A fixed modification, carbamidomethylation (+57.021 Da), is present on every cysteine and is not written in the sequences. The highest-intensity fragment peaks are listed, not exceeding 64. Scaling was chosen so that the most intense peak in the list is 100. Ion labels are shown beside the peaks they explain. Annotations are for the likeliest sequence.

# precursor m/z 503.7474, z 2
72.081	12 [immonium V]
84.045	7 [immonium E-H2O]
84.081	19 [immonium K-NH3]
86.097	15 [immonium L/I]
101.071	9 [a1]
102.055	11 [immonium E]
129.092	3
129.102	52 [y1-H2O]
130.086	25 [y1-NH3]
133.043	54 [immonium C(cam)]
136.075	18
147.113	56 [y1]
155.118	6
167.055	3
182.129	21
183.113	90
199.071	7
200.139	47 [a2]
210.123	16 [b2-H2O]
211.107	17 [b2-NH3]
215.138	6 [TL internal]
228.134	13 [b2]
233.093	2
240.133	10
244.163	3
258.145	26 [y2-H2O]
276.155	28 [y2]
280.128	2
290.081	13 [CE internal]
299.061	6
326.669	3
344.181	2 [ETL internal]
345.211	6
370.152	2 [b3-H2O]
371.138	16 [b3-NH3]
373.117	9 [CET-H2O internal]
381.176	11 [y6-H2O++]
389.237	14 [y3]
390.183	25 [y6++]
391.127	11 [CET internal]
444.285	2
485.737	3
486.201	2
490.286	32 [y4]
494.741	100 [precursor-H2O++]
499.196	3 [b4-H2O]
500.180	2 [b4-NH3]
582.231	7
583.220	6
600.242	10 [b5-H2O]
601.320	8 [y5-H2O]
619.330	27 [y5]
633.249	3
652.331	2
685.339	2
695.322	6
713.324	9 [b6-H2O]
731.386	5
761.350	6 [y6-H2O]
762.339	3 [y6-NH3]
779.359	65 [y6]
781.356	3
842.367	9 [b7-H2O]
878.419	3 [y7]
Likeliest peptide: QVCETLEK
ID confidence: very high, 99%
Lower-ranked matches: none in contention
Mods: only the fixed ones
Molecular formula: C41H71N11O16S
Precursor error: +0.1 ppm
Explained intensity: 78%
Bond coverage: 7 of 7

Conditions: Digest: trypsin.